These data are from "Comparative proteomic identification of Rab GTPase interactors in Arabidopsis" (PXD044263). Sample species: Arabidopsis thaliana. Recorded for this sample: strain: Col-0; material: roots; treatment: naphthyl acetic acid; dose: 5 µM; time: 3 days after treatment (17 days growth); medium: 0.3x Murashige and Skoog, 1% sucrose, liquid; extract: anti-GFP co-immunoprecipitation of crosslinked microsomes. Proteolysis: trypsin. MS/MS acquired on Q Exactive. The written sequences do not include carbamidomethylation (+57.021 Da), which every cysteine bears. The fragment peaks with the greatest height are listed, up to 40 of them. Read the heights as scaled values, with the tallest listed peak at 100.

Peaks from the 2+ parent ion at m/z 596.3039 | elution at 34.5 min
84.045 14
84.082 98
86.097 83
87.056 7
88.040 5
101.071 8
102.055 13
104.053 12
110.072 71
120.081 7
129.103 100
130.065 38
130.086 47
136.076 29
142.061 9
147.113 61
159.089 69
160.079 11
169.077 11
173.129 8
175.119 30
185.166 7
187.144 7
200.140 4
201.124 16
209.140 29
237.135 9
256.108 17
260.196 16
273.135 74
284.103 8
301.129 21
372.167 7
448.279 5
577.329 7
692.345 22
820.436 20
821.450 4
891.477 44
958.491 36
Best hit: NWAKDESTLK
Assignment confidence: almost certain
Next best: none in contention
PTMs: none; Theoretical neutral mass: 1190.5932 Da; Mass error: +0.1 ppm; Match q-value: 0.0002; Measured neutral mass: 1190.593 Da; Order taken from the database: N1-W2, D5-E6, S7-T8
Fragment annotation:
84.045,immonium E-H2O
84.082,immonium K-NH3
86.097,immonium L/I
87.056,a1
88.040,immonium D
102.055,immonium E
129.103,y1-H2O
130.086,y1-NH3
147.113,y1
159.089,immonium W
200.140,internal-AK
260.196,y2
273.135,a2
284.103,b2-NH3
301.129,b2
372.167,b3
448.279,y4
692.345,y6
820.436,y7
891.477,y8